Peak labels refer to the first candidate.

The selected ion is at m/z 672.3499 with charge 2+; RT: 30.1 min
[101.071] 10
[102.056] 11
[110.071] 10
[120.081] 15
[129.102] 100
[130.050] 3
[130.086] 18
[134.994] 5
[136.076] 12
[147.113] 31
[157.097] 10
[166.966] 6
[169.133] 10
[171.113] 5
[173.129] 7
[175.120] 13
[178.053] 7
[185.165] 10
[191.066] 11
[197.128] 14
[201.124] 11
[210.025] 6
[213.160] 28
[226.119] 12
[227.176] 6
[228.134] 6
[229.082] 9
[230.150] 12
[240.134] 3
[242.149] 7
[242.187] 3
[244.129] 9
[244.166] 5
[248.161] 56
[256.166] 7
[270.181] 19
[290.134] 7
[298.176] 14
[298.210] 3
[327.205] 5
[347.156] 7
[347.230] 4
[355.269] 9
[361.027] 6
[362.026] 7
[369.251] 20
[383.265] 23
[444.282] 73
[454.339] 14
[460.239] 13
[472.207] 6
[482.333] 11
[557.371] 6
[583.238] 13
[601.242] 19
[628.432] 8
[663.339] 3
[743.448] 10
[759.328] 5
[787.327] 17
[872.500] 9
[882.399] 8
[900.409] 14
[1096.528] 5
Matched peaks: 147.113 (y1); 248.161 (y2); 347.230 (y3); 444.282 (y4); 557.371 (y5); 743.448 (y6); 872.500 (y7); 229.082 (b2); 472.207 (b4); 601.242 (b5); 787.327 (b6); 900.409 (b7); 1096.528 (b9); 129.102 (y1-H2O); 130.086 (y1-NH3); 230.150 (y2-H2O); 270.181 (y5-H2O²⁺); 583.238 (b5-H2O); 882.399 (b7-H2O); 759.328 (a6); 663.339 (precursor-H2O²⁺); 298.176 (internal-PVT); 102.056 (imm. E)
Candidate peptides:
- [Formyl]-AEDKEWIPVTK | 0.90
Mods: formylation on the N-terminus
Formula: C61H94N14O20
Mass error: +6.2 ppm
Matched intensity: 55%
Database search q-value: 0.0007
Taxon: Mus musculus
Observed mass: 1342.685 Da
Residues whose order the peaks leave open: A1-E2, D3-K4

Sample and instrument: Species sampled: Mus musculus. Sample details: strain: RAW264.7; material: macrophage cell line whole-cell lysate; time: 20 minutes; extract: anti-Gpr54 immunoprecipitation, on-bead tryptic digest. The proteins had been digested by trypsin. MS2 spectra: HCD, acquired on Q Exactive.